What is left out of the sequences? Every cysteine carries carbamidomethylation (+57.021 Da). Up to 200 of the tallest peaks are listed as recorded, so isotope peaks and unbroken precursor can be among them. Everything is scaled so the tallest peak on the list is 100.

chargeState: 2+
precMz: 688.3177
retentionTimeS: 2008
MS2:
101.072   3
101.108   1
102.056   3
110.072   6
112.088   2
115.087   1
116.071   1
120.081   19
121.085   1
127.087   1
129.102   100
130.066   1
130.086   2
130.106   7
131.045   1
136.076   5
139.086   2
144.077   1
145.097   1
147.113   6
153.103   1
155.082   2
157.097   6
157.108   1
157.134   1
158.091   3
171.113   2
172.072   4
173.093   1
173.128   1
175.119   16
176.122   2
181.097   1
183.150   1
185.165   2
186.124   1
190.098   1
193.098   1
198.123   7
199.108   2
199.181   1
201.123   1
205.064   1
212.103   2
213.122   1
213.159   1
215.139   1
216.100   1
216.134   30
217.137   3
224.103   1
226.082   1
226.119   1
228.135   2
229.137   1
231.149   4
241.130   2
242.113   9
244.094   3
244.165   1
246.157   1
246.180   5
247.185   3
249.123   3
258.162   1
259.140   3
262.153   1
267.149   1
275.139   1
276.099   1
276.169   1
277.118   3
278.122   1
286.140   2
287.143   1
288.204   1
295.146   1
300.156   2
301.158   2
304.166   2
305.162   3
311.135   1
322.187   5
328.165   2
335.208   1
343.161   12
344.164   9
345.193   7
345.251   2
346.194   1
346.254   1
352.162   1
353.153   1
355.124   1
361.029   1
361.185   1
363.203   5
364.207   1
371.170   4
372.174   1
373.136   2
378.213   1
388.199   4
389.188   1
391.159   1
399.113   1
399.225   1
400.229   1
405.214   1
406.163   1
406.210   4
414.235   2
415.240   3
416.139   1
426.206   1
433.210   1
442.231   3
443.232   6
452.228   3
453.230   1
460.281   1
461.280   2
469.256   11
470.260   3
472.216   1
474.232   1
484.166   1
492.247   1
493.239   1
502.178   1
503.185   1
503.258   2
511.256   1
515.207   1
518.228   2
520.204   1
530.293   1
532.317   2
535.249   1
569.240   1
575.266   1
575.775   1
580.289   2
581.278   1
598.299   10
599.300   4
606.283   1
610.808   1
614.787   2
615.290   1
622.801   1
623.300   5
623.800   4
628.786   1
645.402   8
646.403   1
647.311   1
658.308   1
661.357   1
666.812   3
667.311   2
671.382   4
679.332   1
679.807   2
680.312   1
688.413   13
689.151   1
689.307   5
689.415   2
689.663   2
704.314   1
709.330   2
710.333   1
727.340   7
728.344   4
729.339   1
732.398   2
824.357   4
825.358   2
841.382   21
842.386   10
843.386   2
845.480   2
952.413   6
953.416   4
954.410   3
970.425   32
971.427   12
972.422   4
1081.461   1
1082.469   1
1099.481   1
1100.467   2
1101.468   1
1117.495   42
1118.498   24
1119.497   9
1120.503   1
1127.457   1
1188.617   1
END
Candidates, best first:
- (+43.01)-SKFENEEFFR: 99%
Monoisotopic mass: 1374.6204 Da; Precursor error: +0.3 ppm; Matched intensity: 47%; Species: Homo sapiens; Neutral mass: 1374.621 Da; Order not shown by the fragments: none
Fragment annotation:
175.119: y1
322.187: y2
469.256: y3
598.299: y4
727.340: y5
841.382: y6
970.425: y7
1117.495: y8
623.300: y9^2+
131.045: b1
259.140: b2
406.210: b3
535.249: b4
157.108: y1-H2O
158.091: y1-NH3
305.162: y2-NH3
452.228: y3-NH3
580.289: y4-H2O
581.278: y4-NH3
709.330: y5-H2O
824.357: y6-NH3
952.413: y7-H2O
1099.481: y8-H2O
1100.467: y8-NH3
614.787: y9-NH3^2+
241.130: b2-H2O
242.113: b2-NH3
388.199: b3-H2O
518.228: b4-NH3
378.213: a3
679.807: precursor-NH3^2+
226.082: EN-H2O internal
244.094: EN internal
249.123: FE-CO internal
267.149: FF-CO internal
276.169: KF internal
277.118: FE internal
295.146: FF internal
355.124: ENE-H2O internal
373.136: ENE internal
391.159: FEN internal
405.214: KFE internal
406.163: EEF internal
502.178: ENEE internal
520.204: FENE internal
101.108: Imm-K
102.056: Imm-E
112.088: Imm-R-NH3
120.081: Imm-F
121.085: Imm-F iso1
176.122: y1 iso1
278.122: FE internal iso1
453.230: y3-NH3 iso1
470.260: y3 iso1
503.185: ENEE internal iso1
599.300: y4 iso1
615.290: y9-NH3^2+ iso1
623.800: y9^2+ iso1
680.312: precursor-NH3^2+ iso1
710.333: y5-H2O iso1
728.344: y5 iso1
825.358: y6-NH3 iso1
842.386: y6 iso1
843.386: y6 iso2
953.416: y7-H2O iso1
954.410: y7-H2O iso2
971.427: y7 iso1
1101.468: y8-NH3 iso1
1118.498: y8 iso1
1119.497: y8 iso2
1120.503: y8 iso3

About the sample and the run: Species of origin: Homo sapiens. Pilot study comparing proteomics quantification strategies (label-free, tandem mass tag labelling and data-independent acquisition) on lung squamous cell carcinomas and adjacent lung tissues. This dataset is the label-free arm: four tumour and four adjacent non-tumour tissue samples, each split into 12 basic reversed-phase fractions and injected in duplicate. Experimental condition: material: lung tissue; clinical group: lung squamous cell carcinoma tumor; method: label-free LC-MS/MS, Q Exactive, basic reversed-phase fractionation; fraction: bRPLC fraction 06. The protease used was trypsin. The peptide ions were fragmented by HCD.